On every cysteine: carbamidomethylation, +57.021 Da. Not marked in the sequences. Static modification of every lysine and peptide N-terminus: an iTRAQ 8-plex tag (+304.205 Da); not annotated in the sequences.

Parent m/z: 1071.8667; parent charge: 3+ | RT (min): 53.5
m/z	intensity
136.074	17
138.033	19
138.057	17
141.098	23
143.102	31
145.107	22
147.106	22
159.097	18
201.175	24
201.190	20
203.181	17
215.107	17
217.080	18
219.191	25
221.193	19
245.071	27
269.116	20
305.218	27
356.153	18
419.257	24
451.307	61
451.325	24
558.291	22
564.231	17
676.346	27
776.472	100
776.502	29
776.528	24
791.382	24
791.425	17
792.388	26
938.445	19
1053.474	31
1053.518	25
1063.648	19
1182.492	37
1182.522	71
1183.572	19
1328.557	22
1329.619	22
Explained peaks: y1+ at 451.325, y4+ at 776.472, y7+ at 1063.648, b1+ at 419.257, b3+ at 676.346, b4+ at 791.382, b5+ at 938.445, b6+ at 1053.474, b7+ at 1182.522, imm(Y) at 136.074
Possible sequences:
1. NQEDFDEFSDVDELYSSLPLDK	strong, 90%
Modified residues: only the fixed ones | Chemical formula: C128[13C]14H213N31[15N]2O51 | Theoretical neutral mass: 3212.5499 Da | Share of listed intensity explained: 34% | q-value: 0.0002 | Neutral mass: 3212.578 Da | Order taken from the database: Q2-E3, F8-Y15, S16-L18, P19-D21

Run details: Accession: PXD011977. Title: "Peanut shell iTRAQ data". Source organism: Arachis hypogaea. Conditions of this sample: run type: fraction series; material: shell; extract: high-pH reversed-phase peptide fraction; itraq channels: mixed treatment conditions. Protease: trypsin. Analysis was carried out on TripleTOF 5600.